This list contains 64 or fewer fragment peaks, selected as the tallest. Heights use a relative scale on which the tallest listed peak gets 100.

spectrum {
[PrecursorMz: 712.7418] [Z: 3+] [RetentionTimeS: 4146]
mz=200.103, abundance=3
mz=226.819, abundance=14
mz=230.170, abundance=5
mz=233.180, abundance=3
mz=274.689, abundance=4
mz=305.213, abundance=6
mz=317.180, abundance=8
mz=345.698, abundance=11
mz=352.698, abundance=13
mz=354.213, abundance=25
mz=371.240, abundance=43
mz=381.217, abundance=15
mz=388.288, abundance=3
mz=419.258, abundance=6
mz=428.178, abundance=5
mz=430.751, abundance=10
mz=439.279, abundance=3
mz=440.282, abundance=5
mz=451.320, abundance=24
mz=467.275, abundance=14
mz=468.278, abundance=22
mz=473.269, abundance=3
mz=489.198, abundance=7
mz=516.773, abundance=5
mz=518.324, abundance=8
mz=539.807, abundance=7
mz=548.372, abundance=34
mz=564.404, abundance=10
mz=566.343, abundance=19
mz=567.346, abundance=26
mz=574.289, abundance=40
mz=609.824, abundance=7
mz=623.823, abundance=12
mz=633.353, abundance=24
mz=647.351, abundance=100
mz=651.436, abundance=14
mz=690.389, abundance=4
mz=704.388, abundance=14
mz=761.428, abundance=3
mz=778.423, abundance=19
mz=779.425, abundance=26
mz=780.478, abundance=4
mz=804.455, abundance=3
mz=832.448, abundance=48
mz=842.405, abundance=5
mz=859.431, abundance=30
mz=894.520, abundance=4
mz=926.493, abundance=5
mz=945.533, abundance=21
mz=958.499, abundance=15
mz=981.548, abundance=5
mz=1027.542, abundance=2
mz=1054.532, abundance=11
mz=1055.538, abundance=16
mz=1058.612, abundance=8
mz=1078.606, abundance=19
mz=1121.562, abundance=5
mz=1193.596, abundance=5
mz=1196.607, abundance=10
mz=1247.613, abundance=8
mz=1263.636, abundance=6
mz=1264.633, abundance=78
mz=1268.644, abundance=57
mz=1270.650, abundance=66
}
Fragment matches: {"451.320": "y1", "564.404": "y2", "651.436": "y3", "780.478": "y4", "894.520": "y5", "981.548": "y6", "1078.606": "y7", "539.807": "y7++", "419.258": "b1", "518.324": "b2", "633.353": "b3", "704.388": "b4", "832.448": "b5", "945.533": "b6", "1058.612": "b7", "804.455": "a5", "428.178": "internal PSNE", "305.213": "intact tag"}
Best hit: [+304.2071]-NVDAQLLPSNESLK[+304.2071] (99%)
Chemical formula: C81[13C]14H160N20[15N]4O30
Calculated monoisotopic mass: 2135.2083 Da
Precursor mass error: -2.2 ppm
Intensity explained: 22%
Protein: 2,3-bisphosphoglycerate-dependent phosphoglycerate mutase (gpmA, Q6MJP3)
Location: 140-153
Taxon: Bdellovibrio bacteriovorus
Observed mass: 2135.204 Da
Stretches of unproven order: none
Likely also present: [+304.2071]-YVPDFEPVR [z=2] - y3 371.240, b2 567.346, y5 647.351, b4 779.425, y7 859.431, b5 926.493, y8 958.499, b6 1055.538

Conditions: The analysed material came from Bdellovibrio bacteriovorus HD100. The sample: strain: HD100 and K-12 MG1655; material: cell pellet; genotype: wild type; medium: Ca/HEPES buffer. Digested with trypsin. Run on Orbitrap Fusion Lumos.